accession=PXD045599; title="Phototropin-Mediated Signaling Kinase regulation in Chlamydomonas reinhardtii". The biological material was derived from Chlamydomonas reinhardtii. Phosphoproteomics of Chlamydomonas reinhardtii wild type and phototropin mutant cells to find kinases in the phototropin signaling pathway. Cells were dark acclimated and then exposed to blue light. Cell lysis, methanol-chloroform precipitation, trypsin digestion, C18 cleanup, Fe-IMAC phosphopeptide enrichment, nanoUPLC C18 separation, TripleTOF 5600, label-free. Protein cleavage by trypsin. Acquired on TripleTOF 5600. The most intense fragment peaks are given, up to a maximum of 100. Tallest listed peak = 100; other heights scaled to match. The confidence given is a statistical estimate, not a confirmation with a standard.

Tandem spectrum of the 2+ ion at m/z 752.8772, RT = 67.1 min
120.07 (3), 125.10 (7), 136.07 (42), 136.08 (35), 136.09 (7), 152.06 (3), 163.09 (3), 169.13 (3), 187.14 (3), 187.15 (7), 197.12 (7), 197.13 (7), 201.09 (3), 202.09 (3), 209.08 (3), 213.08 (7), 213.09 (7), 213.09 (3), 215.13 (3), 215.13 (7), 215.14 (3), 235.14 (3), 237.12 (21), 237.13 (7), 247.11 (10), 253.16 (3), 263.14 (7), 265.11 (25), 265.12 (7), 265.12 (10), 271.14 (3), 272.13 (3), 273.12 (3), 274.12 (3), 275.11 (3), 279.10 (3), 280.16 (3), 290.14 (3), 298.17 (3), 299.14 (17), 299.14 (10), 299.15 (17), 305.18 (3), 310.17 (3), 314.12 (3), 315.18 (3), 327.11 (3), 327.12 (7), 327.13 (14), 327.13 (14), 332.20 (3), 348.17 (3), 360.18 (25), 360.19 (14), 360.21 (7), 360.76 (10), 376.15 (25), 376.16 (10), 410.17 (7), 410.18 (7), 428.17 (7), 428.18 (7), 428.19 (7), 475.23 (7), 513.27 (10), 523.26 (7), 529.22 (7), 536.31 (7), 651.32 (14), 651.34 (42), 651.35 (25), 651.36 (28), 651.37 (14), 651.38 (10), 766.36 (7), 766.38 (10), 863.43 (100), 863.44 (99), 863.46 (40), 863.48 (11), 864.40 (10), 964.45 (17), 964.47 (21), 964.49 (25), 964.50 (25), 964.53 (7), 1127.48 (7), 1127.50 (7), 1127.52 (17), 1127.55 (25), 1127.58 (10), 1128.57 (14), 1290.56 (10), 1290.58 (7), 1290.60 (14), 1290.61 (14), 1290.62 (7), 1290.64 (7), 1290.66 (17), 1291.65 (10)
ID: LTYYTPDYVVRD
Confidence in the match: near certain
PTMs: none; Molecular formula: C70H101N15O22; Error: +10.2 ppm; Bonds covered: 6 of 11; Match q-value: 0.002; Taxon: Chlamydomonas reinhardtii; Peptide ends: one end was not made by the enzyme
Annotation: 136.08 imm. Y, 187.15 a2+, 197.13 b2-H2O+, 215.14 b2+, 272.13 y2-H2O+, 273.12 y2-NH3+, 360.19 b3-H2O+, 523.26 b4-H2O+, 651.34 y5+, 766.38 y6+, 863.43 y7+, 964.47 y8+, 1127.55 y9+, 1290.60 y10+